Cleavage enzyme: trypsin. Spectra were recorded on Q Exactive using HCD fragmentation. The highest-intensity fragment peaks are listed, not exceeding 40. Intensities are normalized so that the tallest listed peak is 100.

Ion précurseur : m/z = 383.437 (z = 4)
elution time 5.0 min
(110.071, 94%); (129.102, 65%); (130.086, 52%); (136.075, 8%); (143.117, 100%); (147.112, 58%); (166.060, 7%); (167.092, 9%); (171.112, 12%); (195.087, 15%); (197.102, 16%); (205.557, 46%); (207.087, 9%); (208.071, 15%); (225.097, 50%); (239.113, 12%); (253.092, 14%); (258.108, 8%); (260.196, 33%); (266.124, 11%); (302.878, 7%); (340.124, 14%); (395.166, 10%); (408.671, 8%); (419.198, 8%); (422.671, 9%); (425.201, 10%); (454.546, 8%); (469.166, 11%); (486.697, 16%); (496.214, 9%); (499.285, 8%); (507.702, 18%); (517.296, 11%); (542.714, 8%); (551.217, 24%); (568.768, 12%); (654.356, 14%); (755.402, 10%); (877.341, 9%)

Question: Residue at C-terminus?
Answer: That is lysine (K).

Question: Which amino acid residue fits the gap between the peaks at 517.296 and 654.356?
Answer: A difference of 137.060 is observed; it matches histidine (H), residue mass 137.059.

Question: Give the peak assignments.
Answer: 147.112 (y_1 +K), 260.196 (y_2 +I), 517.296 (y_4 +QE), 654.356 (y_5 +H), 755.402 (y_6 +T), 568.768 (y_9++ +DEH), 425.201 (y_10+++ +H), 171.112 (b_2 +AV), 129.102 (y_1-H2O), 130.086 (y_1-NH3), 499.285 (y_4-H2O), 143.117 (a_2), 197.102 (internal SH-CO), 207.087 (internal SH-H2O), 225.097 (internal SH), 239.113 (internal HT), 253.092 (internal HD), 258.108 (internal QE), 266.124 (internal HQ), 340.124 (internal SHD), 395.166 (internal HQE), 469.166 (internal SHDE), 496.214 (internal THQE), 110.071 (imm H)

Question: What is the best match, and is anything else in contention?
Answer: AVSHDEHTHQEIK
Confidence: 99%

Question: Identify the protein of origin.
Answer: Lipoamide acyltransferase component of branched-chain alpha-keto acid dehydrogenase complex, mitochondrial (Dbt, P53395), residues 155 to 167.

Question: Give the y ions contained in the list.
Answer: y1, y2, y4, y5, y6, y9 and y10.

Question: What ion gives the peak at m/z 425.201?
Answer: m/z 425.201 is assigned as y_10+++, that is, the last 10 residues (HDEHTHQEIK), charge 3+.